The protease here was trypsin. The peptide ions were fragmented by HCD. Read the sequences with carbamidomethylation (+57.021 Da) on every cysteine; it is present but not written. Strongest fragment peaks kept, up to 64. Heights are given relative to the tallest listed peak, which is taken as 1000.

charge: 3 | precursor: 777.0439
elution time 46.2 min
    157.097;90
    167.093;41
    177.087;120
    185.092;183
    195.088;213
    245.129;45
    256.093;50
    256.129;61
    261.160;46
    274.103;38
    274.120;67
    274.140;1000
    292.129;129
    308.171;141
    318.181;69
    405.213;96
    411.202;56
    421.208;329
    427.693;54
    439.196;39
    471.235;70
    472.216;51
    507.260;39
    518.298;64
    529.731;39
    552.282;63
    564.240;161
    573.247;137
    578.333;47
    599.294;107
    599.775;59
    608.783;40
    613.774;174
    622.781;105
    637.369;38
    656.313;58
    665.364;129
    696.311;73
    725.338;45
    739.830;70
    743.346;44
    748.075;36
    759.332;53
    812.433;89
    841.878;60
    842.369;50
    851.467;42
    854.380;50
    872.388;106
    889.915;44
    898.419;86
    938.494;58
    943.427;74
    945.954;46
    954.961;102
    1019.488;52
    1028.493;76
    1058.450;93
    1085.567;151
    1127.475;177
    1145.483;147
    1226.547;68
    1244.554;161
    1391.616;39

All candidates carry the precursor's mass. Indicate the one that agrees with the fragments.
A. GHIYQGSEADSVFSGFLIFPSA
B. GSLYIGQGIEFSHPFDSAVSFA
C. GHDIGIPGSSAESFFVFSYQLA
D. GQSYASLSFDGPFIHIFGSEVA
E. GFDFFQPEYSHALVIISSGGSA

Answer: A
b and y ions matched: 28 for A, 5 for B, 1 for C, 0 for D and 1 for E.

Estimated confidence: 99%
Annotated peaks: 274.140 -> y3+ | 421.208 -> y4+ | 195.088 -> b2+ | 185.092 -> internal PS | 1127.475 -> b11-H2O+ | 613.774 -> b12-H2O++ | 1244.554 -> b12+ | 564.240 -> b11-H2O++ | 1085.567 -> y10+ | 1145.483 -> b11+ | 308.171 -> b3+ | 573.247 -> b11++ | 292.129 -> internal YQ | 177.087 -> y2+ | 599.294 -> b5+ | 872.388 -> b8+ | 622.781 -> b12++ | 954.961 -> b18++ | 405.213 -> internal IYQ | 1058.450 -> b10+ | 157.097 -> internal PS-CO | 898.419 -> b17++ | 1028.493 -> b19++ | 943.427 -> b9+ | 696.311 -> b13++ | 739.830 -> b14++ | 471.235 -> b4+ | 318.181 -> internal GFL | 1226.547 -> b12-H2O+ | 256.129 -> y3-H2O+ | 841.878 -> b16++ | 938.494 -> y9+ | 656.313 -> b6+ | 427.693 -> b8-H2O++ | 759.332 -> b15-H2O++ | 1019.488 -> b19-H2O++ | 472.216 -> b9++ | 854.380 -> b8-H2O+ | 256.093 -> internal GSE-H2O | 261.160 -> internal FL | 945.954 -> b18-H2O++ | 725.338 -> b7-H2O+ | 245.129 -> internal FP | 743.346 -> b7+ | 851.467 -> y8+ | 167.093 -> a2+ | 439.196 -> internal FSGF | 529.731 -> b10++ | 1391.616 -> b13+ | 274.103 -> internal GSE